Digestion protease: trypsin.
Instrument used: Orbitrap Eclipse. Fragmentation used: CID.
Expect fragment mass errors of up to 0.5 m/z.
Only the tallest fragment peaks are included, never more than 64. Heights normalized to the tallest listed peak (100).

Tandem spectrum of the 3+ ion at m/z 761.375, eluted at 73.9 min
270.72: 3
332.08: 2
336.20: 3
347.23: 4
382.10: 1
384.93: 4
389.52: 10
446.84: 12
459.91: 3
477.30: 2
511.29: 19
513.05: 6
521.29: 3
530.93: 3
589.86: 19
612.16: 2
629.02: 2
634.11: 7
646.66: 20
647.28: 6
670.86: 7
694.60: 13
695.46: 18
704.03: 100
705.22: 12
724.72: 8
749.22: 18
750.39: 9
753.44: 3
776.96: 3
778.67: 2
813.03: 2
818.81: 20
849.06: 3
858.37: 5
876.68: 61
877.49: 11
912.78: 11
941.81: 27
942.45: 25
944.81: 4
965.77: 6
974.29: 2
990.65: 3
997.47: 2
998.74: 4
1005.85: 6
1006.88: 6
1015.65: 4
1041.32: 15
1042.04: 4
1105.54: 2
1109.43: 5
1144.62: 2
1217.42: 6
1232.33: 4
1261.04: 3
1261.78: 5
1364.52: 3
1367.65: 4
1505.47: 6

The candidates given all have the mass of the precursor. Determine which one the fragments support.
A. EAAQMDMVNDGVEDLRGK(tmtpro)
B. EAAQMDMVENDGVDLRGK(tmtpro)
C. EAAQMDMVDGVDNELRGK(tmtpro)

A, peptide EAAQMDMVNDGVEDLRGK(tmtpro). Ion types: b and y; matched: 17 for A, 13 for B and 13 for C.

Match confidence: confident
Ions assigned: 704.03 y10++, 876.68 y13++, 941.81 y14++, 818.81 y12++, 511.29 y6++, 1041.32 y16++, 446.84 y5++, 389.52 y4++ or b7++, 1505.47 b14, 858.37 b8-H2O, 1261.78 b12, 990.65 b9, 1105.54 b10